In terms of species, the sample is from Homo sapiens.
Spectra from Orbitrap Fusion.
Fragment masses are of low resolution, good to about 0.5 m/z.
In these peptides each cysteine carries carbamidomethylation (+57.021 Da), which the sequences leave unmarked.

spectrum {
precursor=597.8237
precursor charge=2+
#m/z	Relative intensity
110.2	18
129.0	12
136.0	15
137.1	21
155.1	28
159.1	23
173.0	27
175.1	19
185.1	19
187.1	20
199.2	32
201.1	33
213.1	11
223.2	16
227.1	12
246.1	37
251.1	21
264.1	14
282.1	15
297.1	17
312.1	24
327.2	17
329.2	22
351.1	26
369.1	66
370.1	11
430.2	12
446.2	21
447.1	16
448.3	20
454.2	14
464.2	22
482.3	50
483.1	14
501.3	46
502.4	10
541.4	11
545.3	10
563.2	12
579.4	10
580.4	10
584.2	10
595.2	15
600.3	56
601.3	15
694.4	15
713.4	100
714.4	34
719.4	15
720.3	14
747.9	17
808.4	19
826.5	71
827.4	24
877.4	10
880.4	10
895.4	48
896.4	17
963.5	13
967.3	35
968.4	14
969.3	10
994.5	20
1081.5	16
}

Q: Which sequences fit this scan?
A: LSVSNMVHTAK(+8) - 99%

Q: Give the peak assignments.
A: b7-H2O (713.4), y8 (895.4), b5 (501.3), b7-H2O 13C (714.4), b2 (201.1), y1 (155.1), a2 (173.0), y4 (464.2), y4-H2O (446.2), y1-H2O (137.1), y9 (994.5), y8++ (448.3), y7 (808.4), y8 13C (896.4), y3 (327.2), y10 (1081.5), y6 (694.4), b3-H2O (282.1), y5 (563.2), y10++ (541.4), y8-H2O (877.4), y5-H2O (545.3), b5 13C (502.4)

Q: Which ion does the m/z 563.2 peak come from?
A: The peak at m/z 563.2 belongs to y5, i.e. the last 5 residues (VHTAK), charge 1+.

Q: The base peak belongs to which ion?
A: The ion at m/z 713.4 is b7-H2O, corresponding to the first 7 residues (LSVSNMV), charge 1+ after loss of water.

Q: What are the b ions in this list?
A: b2 and b5.